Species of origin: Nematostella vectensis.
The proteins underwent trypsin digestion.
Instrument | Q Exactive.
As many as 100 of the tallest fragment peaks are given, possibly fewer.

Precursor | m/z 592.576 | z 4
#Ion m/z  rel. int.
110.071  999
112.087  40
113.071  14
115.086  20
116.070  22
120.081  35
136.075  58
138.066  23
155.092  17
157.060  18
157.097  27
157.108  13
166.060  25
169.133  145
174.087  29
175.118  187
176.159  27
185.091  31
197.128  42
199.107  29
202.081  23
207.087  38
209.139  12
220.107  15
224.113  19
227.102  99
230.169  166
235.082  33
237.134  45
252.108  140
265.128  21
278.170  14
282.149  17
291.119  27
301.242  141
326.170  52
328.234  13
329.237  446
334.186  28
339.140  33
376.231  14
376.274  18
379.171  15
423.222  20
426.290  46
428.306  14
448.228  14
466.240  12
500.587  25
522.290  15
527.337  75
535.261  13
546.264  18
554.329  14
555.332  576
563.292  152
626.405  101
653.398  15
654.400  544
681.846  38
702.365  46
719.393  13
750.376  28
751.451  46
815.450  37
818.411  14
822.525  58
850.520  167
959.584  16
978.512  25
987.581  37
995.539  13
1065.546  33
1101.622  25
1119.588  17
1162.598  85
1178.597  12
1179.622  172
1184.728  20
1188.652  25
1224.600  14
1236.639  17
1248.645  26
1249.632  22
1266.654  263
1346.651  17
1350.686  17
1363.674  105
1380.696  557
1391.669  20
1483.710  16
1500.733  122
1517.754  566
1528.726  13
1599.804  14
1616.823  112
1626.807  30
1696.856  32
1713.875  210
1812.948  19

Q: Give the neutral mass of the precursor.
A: 2366.275 Da, calculated as (m/z − 1.00728) × 4.

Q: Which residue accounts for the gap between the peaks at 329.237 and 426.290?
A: They sit 97.053 apart, and that matches proline (P) (residue mass 97.053).

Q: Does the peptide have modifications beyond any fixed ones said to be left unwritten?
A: Yes, this peptide carries a TMT 6/10/11-plex tag on the N-terminus.

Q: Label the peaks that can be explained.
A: y1 +R 175.118, y4 +SGF 466.240, y5 +P 563.292, y5(2+) 282.149, y6 +R 719.393, y8 +YI 995.539, y10 +PS 1179.622, y11 +S 1266.654, y12 +N 1380.696, y13 +H 1517.754, y14 +V 1616.823, y15 +P 1713.875, y16 +V 1812.948, b1 +[+229.1629]-V 329.237, b2 +P 426.290, b3 +E 555.332, b4 +V 654.400, b5 +P 751.451, b6 +V 850.520, b7 +H 987.581, b8 +N 1101.622, b9 +S 1188.652, y1-H2O 157.108, y4-H2O 448.228, y5-NH3 546.264, y6-NH3 702.365, y7-NH3 815.450, y8-NH3 978.512, y9-NH3 1065.546, y10-NH3 1162.598, y11-H2O 1248.645, y11-NH3 1249.632, y12-NH3 1363.674, y12-H2O(2+) 681.846, y13-NH3 1500.733, y13-H2O(2+) 750.376, y14-NH3 1599.804, y15-NH3 1696.856, a1 301.242, a3 527.337, a4 626.405, a6 822.525, a7 959.584, internal-SP-CO 157.097, internal-VP-CO 169.133, internal-NS-CO 174.087, internal-SP 185.091, internal-VP 197.128, internal-PE-CO 199.107, internal-NS 202.081, internal-VH-CO 209.139, internal-HN-CO 224.113, internal-PE 227.102, internal-VH 237.134, internal-HN 252.108, internal-PEV 326.170, internal-PVH 334.186, internal-HNS 339.140, internal-PEVP 423.222, internal-PEVPV 522.290, internal-PVHNS 535.261, immonium H 110.071, immonium R-NH3 112.087, immonium F 120.081, immonium Y 136.075, whole tag 230.169

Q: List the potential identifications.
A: {"[+229.1629]-VPEVPVHNSPSYIRPSGFR": "99%"}

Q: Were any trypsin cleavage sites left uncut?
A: No missed cleavages.

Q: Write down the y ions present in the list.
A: y1, y4, y5, y6, y8, y10, y11, y12, y13, y14, y15 and y16.